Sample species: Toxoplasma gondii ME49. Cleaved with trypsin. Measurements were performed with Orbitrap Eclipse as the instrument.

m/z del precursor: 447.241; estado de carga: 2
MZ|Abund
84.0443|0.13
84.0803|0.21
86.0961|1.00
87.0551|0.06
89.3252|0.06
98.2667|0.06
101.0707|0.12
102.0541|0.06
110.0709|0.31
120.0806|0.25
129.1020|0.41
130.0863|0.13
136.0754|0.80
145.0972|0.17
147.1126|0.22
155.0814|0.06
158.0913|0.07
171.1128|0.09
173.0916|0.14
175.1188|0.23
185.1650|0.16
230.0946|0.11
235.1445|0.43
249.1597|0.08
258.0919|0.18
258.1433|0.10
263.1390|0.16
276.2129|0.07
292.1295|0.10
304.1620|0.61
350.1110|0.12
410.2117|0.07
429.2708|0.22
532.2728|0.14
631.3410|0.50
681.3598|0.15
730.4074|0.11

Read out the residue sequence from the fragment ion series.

Neutral precursor mass: 892.467 Da, from m/z 447.241 at charge 2+.

y series, read from the C-terminus, beginning at water plus a proton (19.018):
y1 175.1188: +156.1010 = R
y2 304.1620: +129.0432 = E
y4 532.2728: +228.1108 = a mass that would fit D + L/I, or E + V, or M + P
y5 631.3410: +99.0682 = V
y6 730.4074: +99.0664 = V
From the last y ion to the intact peptide (MH+): 163.07 = Y

Putting the steps together: YVV<228.1108>ER. This is not a full sequence.

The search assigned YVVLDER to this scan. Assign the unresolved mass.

Gap 228.1108 -> LD (228.111)
Its calculated mass is 892.465 Da, and the precursor gives 892.467.

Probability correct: 99%
Fragment ions:
84.0443 → imm(E-H2O)
86.0961 → imm(L/I)
102.0541 → imm(E)
136.0754 → imm(Y)
158.0913 → y1-NH3
175.1188 → y1
235.1445 → a2
263.1390 → b2
304.1620 → y2
532.2728 → y4
631.3410 → y5
730.4074 → y6